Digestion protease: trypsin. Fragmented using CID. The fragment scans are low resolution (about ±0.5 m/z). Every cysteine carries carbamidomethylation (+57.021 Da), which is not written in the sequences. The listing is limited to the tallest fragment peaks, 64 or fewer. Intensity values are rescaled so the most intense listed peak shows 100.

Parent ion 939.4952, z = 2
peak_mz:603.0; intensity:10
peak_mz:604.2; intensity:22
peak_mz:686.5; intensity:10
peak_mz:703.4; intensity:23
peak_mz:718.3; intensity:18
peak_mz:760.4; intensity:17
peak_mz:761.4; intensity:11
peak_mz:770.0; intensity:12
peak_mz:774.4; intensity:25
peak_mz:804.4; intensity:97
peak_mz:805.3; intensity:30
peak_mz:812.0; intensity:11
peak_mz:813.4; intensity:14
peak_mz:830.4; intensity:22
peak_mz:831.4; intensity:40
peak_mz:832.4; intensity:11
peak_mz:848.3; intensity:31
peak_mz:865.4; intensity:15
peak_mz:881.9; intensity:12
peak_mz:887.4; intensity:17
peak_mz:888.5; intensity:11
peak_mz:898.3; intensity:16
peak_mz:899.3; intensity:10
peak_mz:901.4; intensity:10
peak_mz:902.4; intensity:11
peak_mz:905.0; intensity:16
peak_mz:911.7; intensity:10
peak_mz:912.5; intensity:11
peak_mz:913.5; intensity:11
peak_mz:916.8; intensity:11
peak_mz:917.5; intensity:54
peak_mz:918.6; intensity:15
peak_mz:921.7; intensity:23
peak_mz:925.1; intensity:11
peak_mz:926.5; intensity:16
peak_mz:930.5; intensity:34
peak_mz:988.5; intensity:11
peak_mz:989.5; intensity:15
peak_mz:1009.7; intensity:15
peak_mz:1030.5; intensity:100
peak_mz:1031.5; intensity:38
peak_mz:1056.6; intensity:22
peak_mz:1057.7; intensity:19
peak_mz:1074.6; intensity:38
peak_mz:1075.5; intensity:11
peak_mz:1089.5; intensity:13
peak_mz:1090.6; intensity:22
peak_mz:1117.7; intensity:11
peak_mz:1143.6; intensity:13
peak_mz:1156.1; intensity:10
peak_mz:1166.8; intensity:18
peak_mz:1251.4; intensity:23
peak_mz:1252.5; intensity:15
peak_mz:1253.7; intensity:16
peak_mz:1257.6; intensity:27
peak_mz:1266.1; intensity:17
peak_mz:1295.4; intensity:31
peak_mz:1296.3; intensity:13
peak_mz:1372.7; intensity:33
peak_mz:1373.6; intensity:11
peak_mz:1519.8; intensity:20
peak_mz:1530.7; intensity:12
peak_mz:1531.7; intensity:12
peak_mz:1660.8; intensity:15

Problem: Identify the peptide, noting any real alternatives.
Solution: SGTLFDNILITDDAALAK (99%)

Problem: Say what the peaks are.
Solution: 703.4: y(7), 804.4: y(8) +T, 917.5: y(9) +I, 1030.5: y(10) +L, 1143.6: y(11) +I, 1257.6: y(12) +N, 1372.7: y(13) +D, 1519.8: y(14) +F, 760.4: y(14)++, 848.3: b(8), 1074.6: b(10) +LI, 1660.8: b(16), 718.3: b(7)-NH3, 830.4: b(8)-H2O, 831.4: b(8)-NH3, 1056.6: b(10)-H2O, 1530.7: b(15)-NH3, 930.5: prec-H2O++, 805.3: y(8) 13C, 832.4: b(8)-NH3 13C, 918.6: y(9) 13C, 1031.5: y(10) 13C, 1075.5: b(10) 13C, 1373.6: y(13) 13C, 1531.7: b(15)-NH3 13C

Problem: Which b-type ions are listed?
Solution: b8, b10 and b16.

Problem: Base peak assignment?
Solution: Ion: y(10). m/z: 1030.5. Corresponds to the last 10 residues (LITDDAALAK), charge 1+.

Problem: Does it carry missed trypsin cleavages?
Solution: Missed sites: 0.